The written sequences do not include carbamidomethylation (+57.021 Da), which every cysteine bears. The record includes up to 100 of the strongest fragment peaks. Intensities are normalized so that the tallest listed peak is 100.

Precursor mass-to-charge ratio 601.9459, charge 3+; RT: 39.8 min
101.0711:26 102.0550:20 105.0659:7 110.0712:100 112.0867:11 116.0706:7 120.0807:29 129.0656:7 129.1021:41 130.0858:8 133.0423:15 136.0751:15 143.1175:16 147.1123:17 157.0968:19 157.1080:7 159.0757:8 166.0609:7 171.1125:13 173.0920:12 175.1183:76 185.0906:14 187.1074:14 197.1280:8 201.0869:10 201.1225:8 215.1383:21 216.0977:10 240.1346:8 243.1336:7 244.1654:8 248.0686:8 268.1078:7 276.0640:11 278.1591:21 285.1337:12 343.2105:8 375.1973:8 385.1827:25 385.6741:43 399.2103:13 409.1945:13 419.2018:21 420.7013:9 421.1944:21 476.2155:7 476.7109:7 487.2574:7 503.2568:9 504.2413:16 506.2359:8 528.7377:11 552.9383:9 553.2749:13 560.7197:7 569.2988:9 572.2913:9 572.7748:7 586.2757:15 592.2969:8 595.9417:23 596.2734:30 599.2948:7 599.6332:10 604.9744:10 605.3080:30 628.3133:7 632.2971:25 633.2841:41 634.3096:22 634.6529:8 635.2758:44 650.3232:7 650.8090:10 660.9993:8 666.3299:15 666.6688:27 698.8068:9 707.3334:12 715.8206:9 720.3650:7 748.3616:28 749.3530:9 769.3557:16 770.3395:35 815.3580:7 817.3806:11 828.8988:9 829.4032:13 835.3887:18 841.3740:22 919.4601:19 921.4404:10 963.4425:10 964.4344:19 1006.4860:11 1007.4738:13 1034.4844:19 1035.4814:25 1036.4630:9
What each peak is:
175.1183 y1 +R
375.1973 y3 +AQ(deam)
504.2413 y4 +E
633.2841 y5 +E
770.3395 y6 +H
385.6741 y6++
841.3740 y7 +A
421.1944 y7++
528.7377 y9++ +SQ
419.2018 b3 +RFD
506.2359 b4 +S
635.2758 b5 +E
748.3616 b6 +L
835.3887 b7 +S
963.4425 b8 +Q
1034.4844 b9 +A
586.2757 b10++ +H
815.3580 b14++
157.1080 y1-H2O
476.2155 y8-H2O++
476.7109 y8-NH3++
817.3806 b7-H2O
409.1945 b7-H2O++
720.3650 a6
1006.4860 a9
595.9417 parent-H2O+++
596.2734 parent-NH3+++
173.0920 int. EA-CO
201.0869 int. EA
201.1225 int. LS
215.1383 int. EL-CO
216.0977 int. SQ
243.1336 int. EL
101.0711 Imm-Q
102.0550 Imm-E
110.0712 Imm-H
112.0867 Imm-R-NH3
120.0807 Imm-F
Peptide: RFDSELSQAHEEAQ(deam)R, secure, 98%
Mods: deamidation on Q14 | Theoretical neutral mass: 1802.8184 Da | Intensity explained: 51% | Cleavages seen: 11 of 14 | Organism: Homo sapiens | Stretches of unproven order: R1-D3, A13-Q14

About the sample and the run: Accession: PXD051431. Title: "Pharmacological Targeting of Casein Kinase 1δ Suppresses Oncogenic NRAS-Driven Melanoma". Material from Homo sapiens was analysed. Conditions of this sample: material: cells; treatment: bait: FLAG-S-USP46; extract: tandem affinity purification (anti-FLAG then S-protein). Digestion protease: trypsin. How were the spectra acquired? On Q Exactive, using HCD.